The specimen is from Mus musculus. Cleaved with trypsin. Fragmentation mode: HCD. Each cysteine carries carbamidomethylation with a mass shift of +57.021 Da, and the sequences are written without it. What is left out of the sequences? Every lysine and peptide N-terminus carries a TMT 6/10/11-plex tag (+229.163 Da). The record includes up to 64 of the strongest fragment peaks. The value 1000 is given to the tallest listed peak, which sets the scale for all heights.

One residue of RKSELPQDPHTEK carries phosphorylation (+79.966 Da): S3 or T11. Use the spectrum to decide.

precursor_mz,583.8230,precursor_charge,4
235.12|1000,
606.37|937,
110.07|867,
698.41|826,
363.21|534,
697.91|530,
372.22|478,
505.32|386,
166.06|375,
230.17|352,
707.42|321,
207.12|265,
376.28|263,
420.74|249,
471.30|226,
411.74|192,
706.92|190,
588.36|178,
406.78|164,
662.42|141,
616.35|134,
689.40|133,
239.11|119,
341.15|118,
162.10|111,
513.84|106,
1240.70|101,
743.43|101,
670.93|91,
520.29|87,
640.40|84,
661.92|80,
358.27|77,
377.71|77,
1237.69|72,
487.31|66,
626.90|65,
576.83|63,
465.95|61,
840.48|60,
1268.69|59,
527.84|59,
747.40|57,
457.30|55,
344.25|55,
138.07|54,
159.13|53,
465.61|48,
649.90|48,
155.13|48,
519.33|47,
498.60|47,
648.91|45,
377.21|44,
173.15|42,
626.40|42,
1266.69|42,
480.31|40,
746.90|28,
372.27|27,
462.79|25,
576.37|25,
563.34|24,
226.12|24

Evidence: y4^2 at 372.22, y5^2 at 420.74 and y3 at 606.37. Fits S3. Does not fit T11. The modification is on S3: RKS(ph)ELPQDPHTEK.

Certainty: 99%
Peak labels:
| m/z | ion |
|---|---|
| 110.07 | immonium H |
| 207.12 | int(PH-CO) |
| 226.12 | int(PQ) |
| 230.17 | whole tag |
| 235.12 | int(PH) |
| 239.11 | int(HT) |
| 341.15 | int(PQD) |
| 363.21 | y4-H2O^2 |
| 372.22 | y4^2 |
| 372.27 | b2^2 |
| 376.28 | y1 |
| 406.78 | b3-H3PO4^2 |
| 411.74 | y5-H2O^2 |
| 420.74 | y5^2 |
| 471.30 | b4-H3PO4^2 |
| 487.31 | y2-H2O |
| 505.32 | y2 |
| 520.29 | b4^2 |
| 527.84 | b5-H3PO4^2 |
| 576.37 | b6-H3PO4^2 |
| 576.83 | b5^2 |
| 588.36 | y3-H2O |
| 606.37 | y3 |
| 616.35 | b6-H2O^2 |
| 640.40 | b7-H3PO4^2 |
| 697.91 | b8-H3PO4^2 |
| 698.41 | b8-H3PO4^2 M+1 |
| 743.43 | y4 |
| 746.90 | b8^2 |
| 840.48 | y5 |